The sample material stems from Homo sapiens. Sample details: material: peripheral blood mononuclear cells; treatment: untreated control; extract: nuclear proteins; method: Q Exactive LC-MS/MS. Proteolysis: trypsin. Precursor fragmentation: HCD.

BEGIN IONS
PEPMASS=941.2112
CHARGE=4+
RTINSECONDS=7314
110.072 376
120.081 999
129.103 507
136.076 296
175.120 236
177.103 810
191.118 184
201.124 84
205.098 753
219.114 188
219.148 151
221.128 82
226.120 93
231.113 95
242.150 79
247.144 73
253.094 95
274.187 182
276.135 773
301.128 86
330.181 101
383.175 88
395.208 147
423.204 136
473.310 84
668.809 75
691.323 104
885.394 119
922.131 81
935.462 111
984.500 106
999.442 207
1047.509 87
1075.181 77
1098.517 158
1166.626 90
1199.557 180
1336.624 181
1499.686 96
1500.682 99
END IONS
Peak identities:
ion	m/z
y1	175.12
y2	274.19
b2	205.10
b3	276.14
b4	423.20
a2	177.10
a4	395.21
internal FA-CO	191.12
internal VT	201.12
internal FA	219.11
internal FV-CO	219.15
internal IQ	242.15
internal FV	247.14
internal DH	253.09
internal YH	301.13
imm H	110.07
imm F	120.08
imm Y	136.08
Likeliest peptide: GFAFVTFDDHDSVDKIVIQKYHTVKGHNC(cam)EVR, low